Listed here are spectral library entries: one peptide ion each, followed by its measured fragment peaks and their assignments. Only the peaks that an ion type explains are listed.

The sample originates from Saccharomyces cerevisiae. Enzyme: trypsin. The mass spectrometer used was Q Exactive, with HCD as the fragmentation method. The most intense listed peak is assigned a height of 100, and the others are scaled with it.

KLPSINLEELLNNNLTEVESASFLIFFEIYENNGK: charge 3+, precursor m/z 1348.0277
2008.960 = 23 y17+ M+1
2007.946 = 11 y17+
1878.930 = 12 y16+
1791.911 = 13 y15+
1721.852 = 36 y14+ M+1
1720.858 = 28 y14+
1705.949 = 10 b15+
1633.837 = 12 y13+
1486.759 = 38 y12+
1478.805 = 8 b13+
1374.677 = 53 y11+ M+1
1373.683 = 48 y11+
1364.772 = 9 b12+
1260.586 = 100 y10+
1250.727 = 26 b11+
1243.571 = 20 y10-NH3+
1137.645 = 27 b10+
1113.513 = 52 y9+
1024.549 = 24 b9+
966.451 = 33 y8+
895.501 = 8 b16-NH3++
837.413 = 22 y7+
724.322 = 66 y6+
561.263 = 34 y5+
432.220 = 25 y4+
318.177 = 9 y3+
Confidence in the match: high

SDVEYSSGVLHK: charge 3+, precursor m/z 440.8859
1019.504 = 18 y9+
890.468 = 56 y8+
727.406 = 64 y7+
640.373 = 49 y6+
553.345 = 43 y5+
501.253 = 34 y9-H2O++
445.738 = 17 y8++
397.255 = 34 y3+
284.171 = 54 y2+
266.159 = 21 y2-H2O+
251.149 = 20 int. LH
229.118 = 56 int. VE
215.102 = 27 int. DV
203.066 = 85 b2+
201.123 = 62 int. VE-CO
187.107 = 41 int. DV-CO
175.071 = 66 a2+
147.112 = 37 y1+
136.075 = 100 immonium Y
130.086 = 25 y1-NH3+
129.102 = 39 y1-H2O+
110.071 = 27 immonium H
Confidence in the match: high